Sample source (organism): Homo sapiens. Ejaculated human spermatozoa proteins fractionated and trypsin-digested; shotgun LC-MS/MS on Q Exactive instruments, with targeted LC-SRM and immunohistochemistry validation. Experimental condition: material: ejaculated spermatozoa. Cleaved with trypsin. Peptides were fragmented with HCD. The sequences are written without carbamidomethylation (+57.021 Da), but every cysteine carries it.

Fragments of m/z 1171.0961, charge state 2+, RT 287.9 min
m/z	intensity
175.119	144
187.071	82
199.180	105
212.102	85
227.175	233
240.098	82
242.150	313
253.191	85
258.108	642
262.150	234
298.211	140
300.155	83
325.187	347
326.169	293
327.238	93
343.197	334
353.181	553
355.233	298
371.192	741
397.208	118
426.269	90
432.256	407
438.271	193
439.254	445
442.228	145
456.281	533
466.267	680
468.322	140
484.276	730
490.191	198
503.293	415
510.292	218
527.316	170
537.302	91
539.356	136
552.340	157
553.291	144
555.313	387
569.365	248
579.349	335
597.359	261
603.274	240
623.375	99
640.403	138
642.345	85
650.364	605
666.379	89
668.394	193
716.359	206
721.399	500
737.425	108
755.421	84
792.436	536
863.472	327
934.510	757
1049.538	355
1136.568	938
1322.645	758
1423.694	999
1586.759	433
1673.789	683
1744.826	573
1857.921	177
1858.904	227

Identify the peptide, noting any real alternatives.
- EGALLLASYTWSDAAAAFAGLSR (99%)

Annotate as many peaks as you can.
175.119 → y1
187.071 → b2
199.180 → internal LL-CO
227.175 → internal LL
240.098 → b3-H2O
242.150 → internal GAL
258.108 → b3
262.150 → y2
298.211 → internal ALL
343.197 → a4
353.181 → b4-H2O
355.233 → internal GALL
371.192 → b4
432.256 → y4
456.281 → a5
466.267 → b5-H2O
484.276 → b5
490.191 → internal TWSD
503.293 → y5
569.365 → a6
579.349 → b6-H2O
597.359 → b6
640.403 → a7
650.364 → y6
668.394 → b7
721.399 → y7
737.425 → b8-H2O
792.436 → y8
863.472 → y9
934.510 → y10
1049.538 → y11
1136.568 → y12
1322.645 → y13
1423.694 → y14
1586.759 → y15
1673.789 → y16
1744.826 → y17
1857.921 → y18

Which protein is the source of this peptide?
L-amino-acid oxidase (IL4I1, Q96RQ9), residues 390 to 412.

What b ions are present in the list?
b2, b3, b4, b5, b6 and b7.